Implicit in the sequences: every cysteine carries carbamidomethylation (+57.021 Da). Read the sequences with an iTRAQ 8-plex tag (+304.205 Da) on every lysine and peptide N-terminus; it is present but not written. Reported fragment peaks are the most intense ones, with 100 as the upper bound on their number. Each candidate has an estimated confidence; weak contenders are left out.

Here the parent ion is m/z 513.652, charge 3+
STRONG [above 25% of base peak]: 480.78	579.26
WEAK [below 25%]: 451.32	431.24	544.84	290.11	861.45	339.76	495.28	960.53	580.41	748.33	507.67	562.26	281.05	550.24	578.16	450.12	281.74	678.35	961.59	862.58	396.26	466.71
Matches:
- VSGAELVQK (confident)
PTMs: only the fixed ones
Intensity explained: 93%
Backbone bonds with an ion: 4 of 8
Organism: Saccharomyces cerevisiae
Measured neutral mass: 1537.934 Da
Order not shown by the fragments: V1-E5
Fragment matches: y1+ = 451.32 | y2+ = 579.26 | y2++ = 290.11 | y3+ = 678.35 | y3++ = 339.76 | b5+ = 748.33 | b6+ = 861.45 | b6++ = 431.24 | b7+ = 960.53 | b7++ = 480.78 | b8++ = 544.84 | y2-NH3+ = 562.26 | p-H2O+++ = 507.67 | y2+ isotope = 580.41 | b6+ isotope = 862.58 | b7+ isotope = 961.59

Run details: Taxon: Saccharomyces cerevisiae. The peptides result from digestion with trypsin. Fragmentation used: CID. MS2 resolution: low (0.5 m/z tolerance).